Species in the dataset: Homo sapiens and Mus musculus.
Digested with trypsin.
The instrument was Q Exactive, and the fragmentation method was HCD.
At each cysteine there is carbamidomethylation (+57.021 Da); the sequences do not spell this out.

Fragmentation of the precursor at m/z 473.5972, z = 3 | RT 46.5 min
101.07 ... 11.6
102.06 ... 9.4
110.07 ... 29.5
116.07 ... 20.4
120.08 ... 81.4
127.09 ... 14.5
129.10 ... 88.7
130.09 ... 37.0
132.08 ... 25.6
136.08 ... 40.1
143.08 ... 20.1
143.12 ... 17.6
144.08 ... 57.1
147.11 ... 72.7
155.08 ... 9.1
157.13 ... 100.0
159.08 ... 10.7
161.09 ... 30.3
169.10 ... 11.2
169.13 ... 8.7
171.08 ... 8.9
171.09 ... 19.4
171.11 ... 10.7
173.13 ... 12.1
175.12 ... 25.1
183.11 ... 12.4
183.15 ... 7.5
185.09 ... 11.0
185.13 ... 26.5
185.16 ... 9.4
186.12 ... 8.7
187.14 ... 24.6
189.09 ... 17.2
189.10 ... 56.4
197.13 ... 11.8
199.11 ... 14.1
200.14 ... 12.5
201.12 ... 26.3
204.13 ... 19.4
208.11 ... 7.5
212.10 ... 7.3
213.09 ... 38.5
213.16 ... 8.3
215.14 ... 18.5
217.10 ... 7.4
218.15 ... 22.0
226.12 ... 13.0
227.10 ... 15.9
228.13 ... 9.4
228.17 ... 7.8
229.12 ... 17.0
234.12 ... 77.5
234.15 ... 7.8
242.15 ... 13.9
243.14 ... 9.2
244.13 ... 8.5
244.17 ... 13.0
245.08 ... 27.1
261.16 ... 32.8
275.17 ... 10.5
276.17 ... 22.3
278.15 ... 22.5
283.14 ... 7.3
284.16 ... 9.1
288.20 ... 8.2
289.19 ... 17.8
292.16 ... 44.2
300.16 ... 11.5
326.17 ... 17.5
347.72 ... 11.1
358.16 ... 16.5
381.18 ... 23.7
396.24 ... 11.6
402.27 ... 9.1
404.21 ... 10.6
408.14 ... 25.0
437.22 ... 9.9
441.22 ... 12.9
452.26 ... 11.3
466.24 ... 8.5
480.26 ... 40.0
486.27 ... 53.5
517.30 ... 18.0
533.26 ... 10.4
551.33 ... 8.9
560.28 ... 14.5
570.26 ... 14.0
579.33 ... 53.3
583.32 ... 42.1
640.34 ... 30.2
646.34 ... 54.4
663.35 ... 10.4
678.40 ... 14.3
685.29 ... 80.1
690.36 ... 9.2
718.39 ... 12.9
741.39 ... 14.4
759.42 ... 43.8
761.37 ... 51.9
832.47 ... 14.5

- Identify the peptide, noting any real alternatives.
  SGVHVVVTGPPNAGK
Confidence: 99%
Could also be: none

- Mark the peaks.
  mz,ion
110.07,immonium H
129.10,y1-H2O
130.09,y1-NH3
147.11,y1
186.12,y2-H2O
204.13,y2
226.12,b3-H2O
244.13,b3
275.17,y3
283.14,int. PNA
292.16,y6++
381.18,b4
437.22,int. PPNAG
452.26,a5
480.26,b5
486.27,y5
551.33,a6
579.33,b6
583.32,y6
640.34,y7
741.39,y8